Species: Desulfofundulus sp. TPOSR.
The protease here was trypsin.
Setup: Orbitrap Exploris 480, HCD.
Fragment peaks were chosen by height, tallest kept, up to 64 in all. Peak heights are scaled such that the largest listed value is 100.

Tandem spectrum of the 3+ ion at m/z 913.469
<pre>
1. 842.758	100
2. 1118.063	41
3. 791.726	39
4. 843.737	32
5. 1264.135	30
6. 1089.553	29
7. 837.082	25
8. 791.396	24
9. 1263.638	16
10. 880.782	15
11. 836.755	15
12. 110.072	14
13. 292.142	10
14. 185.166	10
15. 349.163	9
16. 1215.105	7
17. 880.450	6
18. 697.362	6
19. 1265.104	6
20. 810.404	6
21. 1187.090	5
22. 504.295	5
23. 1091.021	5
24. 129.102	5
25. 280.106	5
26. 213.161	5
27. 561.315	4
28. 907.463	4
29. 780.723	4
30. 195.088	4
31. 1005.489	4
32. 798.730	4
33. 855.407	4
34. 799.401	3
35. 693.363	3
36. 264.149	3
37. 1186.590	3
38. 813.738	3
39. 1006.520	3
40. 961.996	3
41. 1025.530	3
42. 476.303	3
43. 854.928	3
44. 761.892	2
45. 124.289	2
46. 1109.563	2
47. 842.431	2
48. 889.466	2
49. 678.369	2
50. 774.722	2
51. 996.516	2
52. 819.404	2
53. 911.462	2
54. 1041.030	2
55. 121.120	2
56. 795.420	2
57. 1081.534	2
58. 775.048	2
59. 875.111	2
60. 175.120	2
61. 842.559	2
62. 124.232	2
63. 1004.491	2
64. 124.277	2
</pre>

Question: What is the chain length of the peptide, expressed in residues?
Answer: It has 25 residues.

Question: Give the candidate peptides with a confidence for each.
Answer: VLPGHGPASTIGEEARYNPFLNGRW
Estimated probability: 99%

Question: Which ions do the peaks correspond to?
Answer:
110.07  imm H
185.17  a2
213.16  b2
292.14  internal-PGH
349.16  internal-PGHG
476.30  a5
504.30  b5
561.32  b6
697.36  y11(2+)
761.89  y12(2+)
810.40  y22(3+)
842.76  y23(3+)
854.93  y14(2+)
880.45  y24(3+)
880.78  y24(3+) iso1
889.47  y7
907.46  prec-18(3+)
911.46  y15(2+)
962.00  y16(2+)
996.52  y17-18(2+)
1005.49  y17(2+)
1041.03  y18(2+)
1089.55  y19(2+)
1109.56  y20-17(2+)
1118.06  y20(2+)
1186.59  y21(2+)
1187.09  y21(2+) iso1
1215.11  y22(2+)
1263.64  y23(2+)
1264.14  y23(2+) iso1